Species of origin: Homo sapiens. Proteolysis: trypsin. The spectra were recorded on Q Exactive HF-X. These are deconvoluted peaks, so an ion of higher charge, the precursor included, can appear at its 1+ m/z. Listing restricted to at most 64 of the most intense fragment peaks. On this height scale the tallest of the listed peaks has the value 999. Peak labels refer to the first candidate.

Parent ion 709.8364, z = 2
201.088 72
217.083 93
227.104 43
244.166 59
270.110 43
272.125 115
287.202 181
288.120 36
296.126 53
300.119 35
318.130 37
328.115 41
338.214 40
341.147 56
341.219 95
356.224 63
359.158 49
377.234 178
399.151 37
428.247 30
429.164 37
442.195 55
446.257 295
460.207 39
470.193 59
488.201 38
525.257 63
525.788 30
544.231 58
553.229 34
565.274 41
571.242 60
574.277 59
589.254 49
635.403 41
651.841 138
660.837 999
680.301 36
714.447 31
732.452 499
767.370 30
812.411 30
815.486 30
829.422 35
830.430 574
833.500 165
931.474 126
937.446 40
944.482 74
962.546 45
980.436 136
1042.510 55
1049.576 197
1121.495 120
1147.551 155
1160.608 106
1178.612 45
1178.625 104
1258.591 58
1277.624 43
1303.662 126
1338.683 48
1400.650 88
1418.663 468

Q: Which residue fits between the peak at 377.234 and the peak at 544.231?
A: They sit 166.997 apart, and that matches serine (S) with phosphorylation (residue mass 166.998).

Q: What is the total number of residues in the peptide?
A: Peptide length = 13 residues.

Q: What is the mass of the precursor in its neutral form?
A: 1417.658 Da, found by subtracting 1.00728 from the m/z and multiplying the difference by 2.

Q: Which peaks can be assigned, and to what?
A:
201.088  internal AE
217.083  internal ES
227.104  internal PE
270.110  internal AES-H2O
272.125  b3
287.202  internal PGK[+4.0251]
288.120  internal AES
300.119  internal SET-H2O
318.130  internal SET
341.147  b4-H2O
359.158  b4
377.234  y3
446.257  y4-H3PO4
460.207  a5
470.193  b5-H2O
488.201  b5
544.231  y4
565.274  y10-H2O^2
571.242  b6-H2O
574.277  y10^2
589.254  b6
635.403  y6-H3PO4
680.301  internal PGK[+4.0251]S[+79.9663]PE
732.452  y7-H3PO4
812.411  y7-H2O
830.430  y7
833.500  y8-H3PO4
931.474  y8
962.546  y9-H3PO4
1042.510  y9-H2O
1049.576  y10-H3PO4
1121.495  b11-H2O
1147.551  y10
1178.612  y11-H3PO4
1258.591  y11-H2O
1418.663  precursor

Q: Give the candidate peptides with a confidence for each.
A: AAESETPGK[+4.0251]S[+79.9663]PEK[+4.0251]
ID confidence: confident, 99%

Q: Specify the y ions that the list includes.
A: y3, y4, y7, y8 and y10.

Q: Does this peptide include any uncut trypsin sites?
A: No missed cleavages.

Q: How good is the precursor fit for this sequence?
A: The deviation from the calculated m/z of 709.8362 is +0.3 ppm.